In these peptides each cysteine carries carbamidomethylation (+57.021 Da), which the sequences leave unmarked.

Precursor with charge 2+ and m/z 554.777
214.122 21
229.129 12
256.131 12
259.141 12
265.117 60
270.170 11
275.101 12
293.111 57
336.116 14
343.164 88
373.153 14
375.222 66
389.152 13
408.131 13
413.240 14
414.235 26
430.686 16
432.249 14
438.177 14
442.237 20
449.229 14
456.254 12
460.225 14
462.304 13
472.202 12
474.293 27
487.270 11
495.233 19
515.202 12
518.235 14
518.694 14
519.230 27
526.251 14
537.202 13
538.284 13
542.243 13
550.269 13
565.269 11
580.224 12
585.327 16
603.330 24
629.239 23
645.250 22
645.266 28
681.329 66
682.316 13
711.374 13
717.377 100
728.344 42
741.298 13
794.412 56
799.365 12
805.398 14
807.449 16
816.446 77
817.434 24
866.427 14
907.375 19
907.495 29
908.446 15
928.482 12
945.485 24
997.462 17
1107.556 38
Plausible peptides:
#1 YEVNEVIDK [0.99]
Modified residues: none; Elemental formula: C49H77N11O18; Monoisotopic mass: 1107.5448 Da; Share of listed intensity explained: 31%; Cleavages seen: 6 of 8; Protein: Uncharacterized protein C21C3.14c (SPBC21C3.14c, Q9P7L0); Species: Schizosaccharomyces pombe
Identified fragments: 717.377 is y6, 816.446 is y7, 375.222 is y3, 265.117 is a2, 293.111 is b2, 474.293 is y4, 603.330 is y5, 945.485 is y8, 585.327 is y5-H2O, 275.101 is b2-H2O, 472.202 is internal EVNE

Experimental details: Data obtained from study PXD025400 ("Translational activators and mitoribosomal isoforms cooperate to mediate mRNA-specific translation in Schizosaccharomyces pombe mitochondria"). The biological source of the sample is Schizosaccharomyces pombe 927. Conditions of this sample: material: mitochondria; extract: anti-cMyc immunoprecipitate. The peptides come from proteins digested with trypsin. Instrument of acquisition: timsTOF Pro.